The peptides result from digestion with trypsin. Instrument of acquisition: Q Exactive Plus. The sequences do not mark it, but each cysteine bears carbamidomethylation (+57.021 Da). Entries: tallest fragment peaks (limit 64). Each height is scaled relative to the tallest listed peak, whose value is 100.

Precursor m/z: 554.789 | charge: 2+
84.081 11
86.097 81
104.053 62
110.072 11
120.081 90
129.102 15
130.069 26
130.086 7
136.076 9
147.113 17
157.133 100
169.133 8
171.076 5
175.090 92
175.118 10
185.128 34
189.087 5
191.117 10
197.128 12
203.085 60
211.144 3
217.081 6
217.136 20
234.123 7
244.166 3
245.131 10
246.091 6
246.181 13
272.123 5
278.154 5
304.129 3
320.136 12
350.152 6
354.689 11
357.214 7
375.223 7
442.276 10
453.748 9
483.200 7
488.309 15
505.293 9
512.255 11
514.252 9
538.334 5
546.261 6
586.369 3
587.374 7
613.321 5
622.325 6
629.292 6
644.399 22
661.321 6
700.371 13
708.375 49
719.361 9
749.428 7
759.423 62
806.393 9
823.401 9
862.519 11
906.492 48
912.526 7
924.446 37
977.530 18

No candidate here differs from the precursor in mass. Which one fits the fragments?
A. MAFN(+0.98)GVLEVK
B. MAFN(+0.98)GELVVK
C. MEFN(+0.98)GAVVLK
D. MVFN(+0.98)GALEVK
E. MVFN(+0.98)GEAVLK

Candidate A, MAFN(+0.98)GVLEVK.

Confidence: 99%
Interpreted peaks: y1 (147.113), y2 (246.181), y3 (375.223), y4 (488.309), y5 (587.374), y6 (644.399), y7 (759.423), y8 (906.492), y8 2+ (453.748), y9 (977.530), b2 (203.085), b3 (350.152), y1-H2O (129.102), y1-NH3 (130.086), y3-H2O (357.214), a2 (175.090), internal-N(+0.98)GV (272.123), immonium K-NH3 (84.081), immonium L/I (86.097), immonium M (104.053), immonium F (120.081)